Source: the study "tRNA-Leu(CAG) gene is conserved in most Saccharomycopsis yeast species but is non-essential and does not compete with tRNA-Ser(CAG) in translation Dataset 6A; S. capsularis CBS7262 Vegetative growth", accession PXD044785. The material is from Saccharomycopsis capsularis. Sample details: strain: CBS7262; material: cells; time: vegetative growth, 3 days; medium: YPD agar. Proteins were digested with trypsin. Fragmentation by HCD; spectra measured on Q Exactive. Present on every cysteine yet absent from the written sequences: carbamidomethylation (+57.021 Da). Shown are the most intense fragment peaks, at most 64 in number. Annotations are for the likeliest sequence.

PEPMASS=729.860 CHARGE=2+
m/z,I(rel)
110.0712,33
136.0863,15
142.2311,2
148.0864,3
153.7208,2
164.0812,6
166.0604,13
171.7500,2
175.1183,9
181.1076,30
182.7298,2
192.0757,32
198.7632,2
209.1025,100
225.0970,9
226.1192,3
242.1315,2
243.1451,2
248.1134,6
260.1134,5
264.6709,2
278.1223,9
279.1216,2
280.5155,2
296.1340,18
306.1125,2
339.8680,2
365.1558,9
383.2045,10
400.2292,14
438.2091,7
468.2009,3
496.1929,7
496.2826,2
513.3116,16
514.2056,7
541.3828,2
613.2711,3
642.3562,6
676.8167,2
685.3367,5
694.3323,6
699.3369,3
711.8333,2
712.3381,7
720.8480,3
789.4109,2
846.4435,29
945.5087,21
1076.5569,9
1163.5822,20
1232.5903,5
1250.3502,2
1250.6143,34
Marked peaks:
y1	175.1183
y3	400.2292
y4	513.3116
y5	642.3562
y7	846.4435
y8	945.5087
y9	1076.5569
y10	1163.5822
y11	1250.6143
b2	209.1025
b3	296.1340
b5	514.2056
b6	613.2711
y3-NH3	383.2045
y4-NH3	496.2826
y12-H2O²⁺	685.3367
b3-H2O	278.1223
b4-H2O	365.1558
b5-H2O	496.1929
a2	181.1076
parent-H2O²⁺	720.8480
internal HS	225.0970
internal PQ	226.1192
internal SSM	306.1125
H immonium	110.0712
Sequences that fit: {"AHSSMVGFELPQR": 0.99}
Formula: C63H99N19O19S
Calculated monoisotopic mass: 1457.7085 Da
Matched intensity: 74%
Cleavages seen: 9 of 12
Neutral mass: 1457.705 Da